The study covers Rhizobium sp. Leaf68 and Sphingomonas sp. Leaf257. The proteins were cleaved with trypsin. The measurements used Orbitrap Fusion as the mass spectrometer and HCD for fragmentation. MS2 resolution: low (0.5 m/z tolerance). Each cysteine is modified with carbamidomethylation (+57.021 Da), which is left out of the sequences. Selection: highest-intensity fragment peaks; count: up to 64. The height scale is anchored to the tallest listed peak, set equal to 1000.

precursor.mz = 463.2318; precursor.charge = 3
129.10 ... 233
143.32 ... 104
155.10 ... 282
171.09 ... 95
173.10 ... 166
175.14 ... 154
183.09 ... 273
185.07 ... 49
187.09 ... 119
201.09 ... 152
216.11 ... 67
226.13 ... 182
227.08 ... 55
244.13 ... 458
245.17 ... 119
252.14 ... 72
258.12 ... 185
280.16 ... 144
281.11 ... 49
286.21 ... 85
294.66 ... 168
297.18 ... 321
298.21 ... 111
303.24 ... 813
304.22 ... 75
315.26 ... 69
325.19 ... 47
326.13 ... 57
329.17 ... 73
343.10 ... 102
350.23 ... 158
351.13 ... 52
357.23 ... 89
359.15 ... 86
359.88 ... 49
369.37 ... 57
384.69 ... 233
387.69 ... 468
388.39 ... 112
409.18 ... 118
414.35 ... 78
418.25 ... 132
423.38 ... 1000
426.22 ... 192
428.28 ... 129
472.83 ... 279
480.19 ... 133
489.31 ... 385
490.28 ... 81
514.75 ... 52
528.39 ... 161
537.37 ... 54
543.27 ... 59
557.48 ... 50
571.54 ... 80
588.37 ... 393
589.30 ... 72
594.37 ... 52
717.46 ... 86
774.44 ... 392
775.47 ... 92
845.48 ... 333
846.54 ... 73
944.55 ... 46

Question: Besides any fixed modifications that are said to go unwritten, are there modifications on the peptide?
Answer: No, nothing to report.

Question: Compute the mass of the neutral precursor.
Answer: The m/z less the proton mass (1.00728), all multiplied by 3, is 1386.674 Da.

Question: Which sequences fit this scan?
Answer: EANEVAGEVADKR
Estimated confidence: firm, 99%
Alternative assignments: none in contention

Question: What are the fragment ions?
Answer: 175.14 = y_1 | 303.24 = y_2 | 418.25 = y_3 | 489.31 = y_4 | 588.37 = y_5 | 294.66 = y_5 2+ | 717.46 = y_6 | 359.15 = y_6 2+ | 774.44 = y_7 | 387.69 = y_7 2+ | 845.48 = y_8 | 423.38 = y_8 2+ | 944.55 = y_9 | 472.83 = y_9 2+ | 537.37 = y_10 2+ | 594.37 = y_11 2+ | 201.09 = b_2 | 315.26 = b_3 | 543.27 = b_5 | 286.21 = y_2-NH3 | 350.23 = y_6-H2O 2+ | 528.39 = y_10-H2O 2+ | 183.09 = b_2-H2O | 297.18 = b_3-H2O | 426.22 = b_4-H2O | 173.10 = a_2 | 490.28 = y_4 isotope | 589.30 = y_5 isotope | 775.47 = y_7 isotope | 846.54 = y_8 isotope